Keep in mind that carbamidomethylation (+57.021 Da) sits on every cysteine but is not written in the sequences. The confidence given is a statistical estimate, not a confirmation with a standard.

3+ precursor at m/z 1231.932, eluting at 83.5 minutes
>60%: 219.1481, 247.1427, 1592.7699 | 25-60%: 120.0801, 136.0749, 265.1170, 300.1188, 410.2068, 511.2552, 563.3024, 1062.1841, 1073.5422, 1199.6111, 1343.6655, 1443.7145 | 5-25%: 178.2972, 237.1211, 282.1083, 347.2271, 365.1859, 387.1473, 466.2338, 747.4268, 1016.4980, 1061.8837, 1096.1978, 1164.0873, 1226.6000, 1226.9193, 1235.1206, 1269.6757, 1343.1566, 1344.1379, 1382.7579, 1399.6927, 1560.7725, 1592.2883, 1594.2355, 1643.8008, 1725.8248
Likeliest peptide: FVYTPSDSLSEAAGNAITGASHAIM(+15.99)IGGPDAISETVK [low]
Observed mass: 3692.774 Da
Interpreted peaks:
120.08 → imm F
136.07 → imm Y
219.15 → a(2)
247.14 → b(2)
282.11 → int PSD-H2O
300.12 → int PSD
347.23 → y(3)
387.15 → int PSDS
410.21 → b(3)
511.26 → b(4)
563.30 → y(5)
747.43 → y(7)
1073.54 → y(11)
1382.76 → y(14)-CH4SO
1592.29 → y(33)++

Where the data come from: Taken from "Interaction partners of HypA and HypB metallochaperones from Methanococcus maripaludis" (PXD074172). Material from Methanococcus maripaludis was analysed. Experimental condition: material: Strep-Tactin affinity-purified protein complexes. Protease for the digest: trypsin. Spectra were acquired on Orbitrap Fusion Lumos.